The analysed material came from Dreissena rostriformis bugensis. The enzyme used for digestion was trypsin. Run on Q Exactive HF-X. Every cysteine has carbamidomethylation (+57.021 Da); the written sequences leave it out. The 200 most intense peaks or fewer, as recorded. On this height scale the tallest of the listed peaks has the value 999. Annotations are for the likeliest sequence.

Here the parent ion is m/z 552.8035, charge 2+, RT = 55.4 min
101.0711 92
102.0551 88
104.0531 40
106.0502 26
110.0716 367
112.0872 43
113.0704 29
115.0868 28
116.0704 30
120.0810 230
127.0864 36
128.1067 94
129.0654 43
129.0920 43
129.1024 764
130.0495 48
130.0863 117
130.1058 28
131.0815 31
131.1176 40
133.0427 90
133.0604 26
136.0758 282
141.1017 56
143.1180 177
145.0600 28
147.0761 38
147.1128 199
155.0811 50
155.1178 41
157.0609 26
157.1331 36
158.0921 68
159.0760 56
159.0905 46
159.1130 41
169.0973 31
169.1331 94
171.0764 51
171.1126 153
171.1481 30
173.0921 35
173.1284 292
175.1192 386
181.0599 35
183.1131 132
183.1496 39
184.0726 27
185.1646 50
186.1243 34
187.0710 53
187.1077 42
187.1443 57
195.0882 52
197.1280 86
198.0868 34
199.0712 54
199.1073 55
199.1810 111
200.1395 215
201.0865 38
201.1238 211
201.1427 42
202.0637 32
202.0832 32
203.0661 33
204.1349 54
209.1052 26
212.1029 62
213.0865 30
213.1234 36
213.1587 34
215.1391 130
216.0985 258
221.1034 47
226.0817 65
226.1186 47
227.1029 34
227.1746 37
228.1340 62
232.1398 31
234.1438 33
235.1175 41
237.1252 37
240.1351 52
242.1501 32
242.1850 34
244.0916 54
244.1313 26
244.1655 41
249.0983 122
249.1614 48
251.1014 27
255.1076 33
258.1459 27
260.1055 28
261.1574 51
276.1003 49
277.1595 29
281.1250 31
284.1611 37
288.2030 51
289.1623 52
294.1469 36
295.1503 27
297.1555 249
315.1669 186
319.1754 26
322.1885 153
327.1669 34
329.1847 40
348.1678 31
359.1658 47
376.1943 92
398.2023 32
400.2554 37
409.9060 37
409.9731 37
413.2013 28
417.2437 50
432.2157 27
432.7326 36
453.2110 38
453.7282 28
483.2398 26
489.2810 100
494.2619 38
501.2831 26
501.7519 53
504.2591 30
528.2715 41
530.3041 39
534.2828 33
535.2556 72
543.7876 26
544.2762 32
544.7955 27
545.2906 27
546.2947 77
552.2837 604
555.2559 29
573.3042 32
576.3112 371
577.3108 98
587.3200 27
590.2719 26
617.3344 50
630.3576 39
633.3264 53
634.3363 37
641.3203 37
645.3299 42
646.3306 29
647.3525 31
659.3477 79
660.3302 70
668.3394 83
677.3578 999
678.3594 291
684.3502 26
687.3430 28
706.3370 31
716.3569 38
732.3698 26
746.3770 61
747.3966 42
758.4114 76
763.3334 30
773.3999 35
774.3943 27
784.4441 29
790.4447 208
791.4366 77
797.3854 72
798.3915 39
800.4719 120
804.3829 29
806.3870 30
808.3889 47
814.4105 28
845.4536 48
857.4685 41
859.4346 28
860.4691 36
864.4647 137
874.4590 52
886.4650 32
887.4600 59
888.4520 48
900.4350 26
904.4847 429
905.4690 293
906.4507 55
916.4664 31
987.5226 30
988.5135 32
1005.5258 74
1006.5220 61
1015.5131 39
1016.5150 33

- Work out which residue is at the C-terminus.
  That is arginine (R).

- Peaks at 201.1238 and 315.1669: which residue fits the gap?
  A residue mass of 114.0429, that of asparagine (N), matches the observed gap of 114.0431.

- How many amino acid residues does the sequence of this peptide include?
  The peptide is 10 residues long.

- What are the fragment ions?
  112.0872	imm. R-NH3
158.0921	y1-NH3+
173.1284	a2+
175.1192	y1+
183.1131	b2-H2O+
201.1238	b2+
289.1623	y2+
297.1555	b3-H2O+
315.1669	b3+
329.1847	TNI internal
359.1658	y3-NH3+
376.1943	y3+
489.2810	y4+
494.2619	y9-H2O++
576.3112	y5+
577.3108	y5+ 13C
659.3477	y6-H2O+
660.3302	y6-NH3+
677.3578	y6+
678.3594	y6+ 13C
790.4447	y7+
887.4600	y8-NH3+
904.4847	y8+
987.5226	y9-H2O+
988.5135	y9-NH3+
1005.5258	y9+
1006.5220	y9+ 13C

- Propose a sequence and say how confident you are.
  VTNITSLSNR, confident, 99%

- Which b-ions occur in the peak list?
  b2 and b3.

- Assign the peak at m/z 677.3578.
  Peak at m/z 677.3578, assigned y6+: the last 6 residues (TSLSNR), charge 1+.

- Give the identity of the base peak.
  Peak m/z 677.3578 -> y6+: the last 6 residues (TSLSNR), charge 1+.

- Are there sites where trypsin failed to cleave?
  Count: 0.